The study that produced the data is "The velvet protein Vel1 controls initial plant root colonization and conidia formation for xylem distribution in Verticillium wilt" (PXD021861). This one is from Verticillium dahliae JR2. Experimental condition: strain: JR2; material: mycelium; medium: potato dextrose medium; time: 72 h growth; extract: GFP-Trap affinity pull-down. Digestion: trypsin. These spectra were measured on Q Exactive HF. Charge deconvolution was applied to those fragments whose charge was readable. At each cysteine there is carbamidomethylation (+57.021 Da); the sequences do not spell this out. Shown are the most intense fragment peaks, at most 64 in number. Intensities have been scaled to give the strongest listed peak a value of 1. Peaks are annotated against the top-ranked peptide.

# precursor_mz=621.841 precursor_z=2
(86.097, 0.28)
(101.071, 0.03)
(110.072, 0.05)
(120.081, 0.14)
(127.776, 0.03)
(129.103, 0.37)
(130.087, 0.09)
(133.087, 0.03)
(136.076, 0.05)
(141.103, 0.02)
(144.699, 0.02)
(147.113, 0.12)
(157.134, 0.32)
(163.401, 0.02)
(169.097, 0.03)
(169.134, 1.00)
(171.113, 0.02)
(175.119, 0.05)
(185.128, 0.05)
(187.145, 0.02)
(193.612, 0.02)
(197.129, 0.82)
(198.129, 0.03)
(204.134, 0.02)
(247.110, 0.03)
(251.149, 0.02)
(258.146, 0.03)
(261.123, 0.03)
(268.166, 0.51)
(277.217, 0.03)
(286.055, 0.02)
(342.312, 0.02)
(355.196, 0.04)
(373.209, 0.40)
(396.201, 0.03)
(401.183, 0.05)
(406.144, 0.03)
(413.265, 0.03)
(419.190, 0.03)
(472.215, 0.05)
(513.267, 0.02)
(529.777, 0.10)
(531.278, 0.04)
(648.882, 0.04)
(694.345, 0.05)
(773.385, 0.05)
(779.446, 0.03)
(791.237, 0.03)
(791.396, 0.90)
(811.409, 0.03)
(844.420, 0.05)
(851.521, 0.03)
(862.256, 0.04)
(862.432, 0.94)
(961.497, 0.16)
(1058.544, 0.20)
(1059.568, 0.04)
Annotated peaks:
mz,ion
147.11,y1
373.21,y3
531.28,y5
694.35,y6
791.40,y7
396.20,y7++
862.43,y8
961.50,y9
1058.54,y10
529.78,y10++
185.13,b2
129.10,y1-H2O
130.09,y1-NH3
258.15,y2-H2O
355.20,y3-H2O
513.27,y5-H2O
773.39,y7-H2O
844.42,y8-H2O
157.13,a2
141.10,int. AP-CO
169.10,int. AP
169.13,int. PV-CO
171.11,int. VA
197.13,int. PV
261.12,int. PY
268.17,int. PVA
419.19,int. PYGT
86.10,immonium L/I
136.08,immonium Y
Peptide matches: {"AIPVAPYGTPEK": "99%"}
PTMs: none; Elemental formula: C58H91N13O17; Monoisotopic mass: 1241.6656 Da; Matched intensity: 87%; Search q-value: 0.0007; Source protein: HpcH/HpaI aldolase/citrate lyase domain-containing protein (BJF96_g15, A0A2J8CHM9); Residues: 246-257; Organism: Verticillium dahliae; Precursor neutral mass: 1241.667 Da; Peptide ends: one end was not made by the enzyme; Stretches of unproven order: A1-I2, G8-T9, P10-E11